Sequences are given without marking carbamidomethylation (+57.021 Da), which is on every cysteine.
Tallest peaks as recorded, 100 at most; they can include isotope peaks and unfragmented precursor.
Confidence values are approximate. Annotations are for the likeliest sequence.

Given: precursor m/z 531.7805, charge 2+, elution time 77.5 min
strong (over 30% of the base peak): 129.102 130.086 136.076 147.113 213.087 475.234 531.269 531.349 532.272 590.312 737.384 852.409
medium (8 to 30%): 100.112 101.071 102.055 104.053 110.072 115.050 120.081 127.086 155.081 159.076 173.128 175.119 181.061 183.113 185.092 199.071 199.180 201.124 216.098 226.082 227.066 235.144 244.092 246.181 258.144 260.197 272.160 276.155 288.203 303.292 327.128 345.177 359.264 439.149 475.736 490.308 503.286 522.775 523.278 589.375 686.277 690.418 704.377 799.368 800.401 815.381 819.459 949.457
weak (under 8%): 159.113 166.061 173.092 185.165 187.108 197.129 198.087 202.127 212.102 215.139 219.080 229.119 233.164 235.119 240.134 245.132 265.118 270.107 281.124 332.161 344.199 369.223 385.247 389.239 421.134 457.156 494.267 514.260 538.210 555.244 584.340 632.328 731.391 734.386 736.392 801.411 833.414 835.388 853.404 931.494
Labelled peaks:
101.071	a1
102.055	imm. E
104.053	imm. M
129.102	y1-H2O
130.086	y1-NH3
147.113	y1
216.098	a2
226.082	b2-H2O
227.066	b2-NH3
244.092	b2
246.181	y2
332.161	int TVM
344.199	int VML
359.264	y3
457.156	b4-NH3
490.308	y4
522.775	precursor-H2O++
523.278	precursor-H2O++ isotope
555.244	b5-H2O
589.375	y5
686.277	b6-H2O
690.418	y6
799.368	b7-H2O
819.459	y7
ID: QDETVMLVK
Match probability: 99%
Could also be: nothing close
Modified residues: none
Precursor error: +3.5 ppm
Matched intensity: 28%
Cleavages seen: 7 of 8
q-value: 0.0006
Protein: Reticulon-4 (RTN4, Q9NQC3)
Organism: Homo sapiens
Observed mass: 1061.546 Da
Stretches of unproven order: Q1-D2
Probable second peptide in the scan: GGPDFSNLEK (2+), giving b2 115.050, b3 212.102, y2 276.155, b4 327.128, y3 389.239, y5 590.312, y6 737.384, y7 852.409, y8 949.457

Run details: The material is from Homo sapiens. Non-targeted proteomics of post-mortem brain tissue from Parkinson's disease patients with a GBA1 mutation, idiopathic Parkinson's disease patients and matched controls. The study asks how protein levels and pathways differ between these groups across five brain regions. Sample details: material: brain tissue; clinical group: control. For digestion, trypsin was used. Setup: Q Exactive HF, HCD.